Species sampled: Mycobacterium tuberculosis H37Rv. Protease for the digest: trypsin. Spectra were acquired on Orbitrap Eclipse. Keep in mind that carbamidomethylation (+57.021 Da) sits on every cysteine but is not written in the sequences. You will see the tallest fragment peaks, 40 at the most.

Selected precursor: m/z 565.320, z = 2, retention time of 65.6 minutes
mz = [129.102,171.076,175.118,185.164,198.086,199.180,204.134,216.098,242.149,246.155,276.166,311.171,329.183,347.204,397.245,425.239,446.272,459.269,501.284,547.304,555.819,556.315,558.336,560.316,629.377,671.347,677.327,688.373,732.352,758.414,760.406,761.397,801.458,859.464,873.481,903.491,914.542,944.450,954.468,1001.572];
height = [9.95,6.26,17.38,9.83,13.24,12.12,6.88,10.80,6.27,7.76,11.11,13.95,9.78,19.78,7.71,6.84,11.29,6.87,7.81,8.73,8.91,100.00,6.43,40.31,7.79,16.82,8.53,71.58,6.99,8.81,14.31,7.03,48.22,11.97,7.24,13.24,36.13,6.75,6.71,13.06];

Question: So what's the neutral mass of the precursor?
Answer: It comes to 1128.625 Da, via (m/z − 1.00728) × 2.

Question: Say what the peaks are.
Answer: [(175.118, "y1"), (246.155, "y2"), (347.204, "y3"), (446.272, "y4"), (560.316, "y5"), (688.373, "y6"), (801.458, "y7"), (914.542, "y8"), (1001.572, "y9"), (216.098, "b2"), (329.183, "b3"), (671.347, "y6-NH3"), (198.086, "b2-H2O"), (311.171, "b3-H2O"), (425.239, "b4-NH3"), (556.315, "p-H2O 2+"), (242.149, "int. LQ")]

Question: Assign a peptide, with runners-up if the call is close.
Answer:
- QSLLQNVTAR (very strong)

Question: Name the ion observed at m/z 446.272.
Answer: You are looking at y4 at m/z 446.272, which corresponds to the last 4 residues (VTAR), charge 1+.